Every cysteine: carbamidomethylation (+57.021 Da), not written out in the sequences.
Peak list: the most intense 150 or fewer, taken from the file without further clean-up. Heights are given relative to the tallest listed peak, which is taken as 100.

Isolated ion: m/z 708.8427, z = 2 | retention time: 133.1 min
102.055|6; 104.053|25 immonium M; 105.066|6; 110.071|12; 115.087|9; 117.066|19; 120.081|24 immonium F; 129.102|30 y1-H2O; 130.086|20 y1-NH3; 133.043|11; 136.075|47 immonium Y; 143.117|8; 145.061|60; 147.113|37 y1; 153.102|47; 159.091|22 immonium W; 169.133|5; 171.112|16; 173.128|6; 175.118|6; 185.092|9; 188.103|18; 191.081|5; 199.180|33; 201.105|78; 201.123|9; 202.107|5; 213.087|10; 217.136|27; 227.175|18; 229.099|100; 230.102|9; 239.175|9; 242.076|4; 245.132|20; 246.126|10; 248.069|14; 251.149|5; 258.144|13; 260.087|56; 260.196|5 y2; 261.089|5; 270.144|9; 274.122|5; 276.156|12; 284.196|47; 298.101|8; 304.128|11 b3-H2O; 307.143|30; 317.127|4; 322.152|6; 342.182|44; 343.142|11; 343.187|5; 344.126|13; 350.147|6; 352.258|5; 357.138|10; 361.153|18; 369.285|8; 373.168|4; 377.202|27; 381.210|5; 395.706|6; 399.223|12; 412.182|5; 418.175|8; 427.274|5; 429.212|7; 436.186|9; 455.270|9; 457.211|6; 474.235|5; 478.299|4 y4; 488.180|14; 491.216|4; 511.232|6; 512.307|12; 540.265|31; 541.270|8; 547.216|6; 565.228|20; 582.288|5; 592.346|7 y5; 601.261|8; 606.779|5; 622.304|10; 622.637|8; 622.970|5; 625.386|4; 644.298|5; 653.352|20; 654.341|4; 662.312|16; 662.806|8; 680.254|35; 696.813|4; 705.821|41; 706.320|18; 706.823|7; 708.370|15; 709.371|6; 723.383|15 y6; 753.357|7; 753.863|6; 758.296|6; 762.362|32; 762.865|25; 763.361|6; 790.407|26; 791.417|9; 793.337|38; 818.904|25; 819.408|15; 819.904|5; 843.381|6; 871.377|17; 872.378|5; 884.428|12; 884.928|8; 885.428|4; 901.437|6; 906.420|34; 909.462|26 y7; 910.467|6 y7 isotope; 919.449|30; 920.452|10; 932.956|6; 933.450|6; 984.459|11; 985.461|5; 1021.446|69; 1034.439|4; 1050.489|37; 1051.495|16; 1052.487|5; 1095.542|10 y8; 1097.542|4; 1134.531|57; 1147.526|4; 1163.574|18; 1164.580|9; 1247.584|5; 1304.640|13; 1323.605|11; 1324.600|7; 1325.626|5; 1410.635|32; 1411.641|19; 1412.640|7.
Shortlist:
1) GTYWWMNAFIK 90%
Chemical formula: C70H93N15O15S | Calculated monoisotopic mass: 1415.6696 Da | Precursor error: +0.9 ppm | Matched intensity: 13% | Bonds covered: 7 of 10 | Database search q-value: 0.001 | Order not fixed by the main ion series: G1-Y3, A8-F9
Further peaks fit a co-eluting peptide: SGDPMILSCLMEHLYTEK (3+, m/z 708.67): b2 145.061, b3 260.087, y2 276.156, b4 357.138, y3 377.202, b5 488.180, y4 540.265, b6 601.261, y5 653.352, y6 790.407, y7 919.449, y8 1050.489, y9 1163.574, y10 1323.605, y11 1410.635

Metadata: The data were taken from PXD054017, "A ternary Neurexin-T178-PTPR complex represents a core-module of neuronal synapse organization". Species in the dataset: Mus musculus and Rattus norvegicus. Experimental condition: material: brain membrane fraction; treatment: none (input membranes); method: Q Exactive HF-X, HCD top25. The proteins were cleaved with trypsin. Fragmentation | HCD.